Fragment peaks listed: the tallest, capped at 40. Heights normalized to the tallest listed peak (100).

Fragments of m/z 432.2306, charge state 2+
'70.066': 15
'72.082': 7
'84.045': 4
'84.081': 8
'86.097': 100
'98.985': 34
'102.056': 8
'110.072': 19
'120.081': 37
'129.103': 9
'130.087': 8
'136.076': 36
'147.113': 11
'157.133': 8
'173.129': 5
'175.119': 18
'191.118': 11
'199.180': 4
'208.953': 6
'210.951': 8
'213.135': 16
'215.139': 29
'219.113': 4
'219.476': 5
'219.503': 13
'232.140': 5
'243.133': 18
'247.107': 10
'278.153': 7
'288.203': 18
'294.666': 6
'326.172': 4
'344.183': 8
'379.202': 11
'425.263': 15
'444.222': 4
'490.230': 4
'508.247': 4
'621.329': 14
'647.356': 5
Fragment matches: 147.113 y1, 278.153 y2, 379.202 y3, 508.247 y4, 621.329 y5, 243.133 b2, 129.103 y1-H2O, 130.087 y1-NH3, 490.230 y4-H2O, 215.139 a2, 326.172 int LET-H2O, 344.183 int LET, 84.045 imm(E-H2O), 84.081 imm(K-NH3), 86.097 imm(L/I), 102.056 imm(E)
Potential peptides:
#1 LELETMK: 98%
PTMs: none | Formula: C37H66N8O13S | Matched intensity: 45% | Bonds covered: 5 of 6 | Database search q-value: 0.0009 | Precursor neutral mass: 862.447 Da

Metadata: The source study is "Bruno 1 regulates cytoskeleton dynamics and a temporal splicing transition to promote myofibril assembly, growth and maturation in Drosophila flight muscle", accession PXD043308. Origin (species): Drosophila melanogaster. The enzyme used for digestion was trypsin. The spectra come from Q Exactive HF, and fragmentation was by HCD.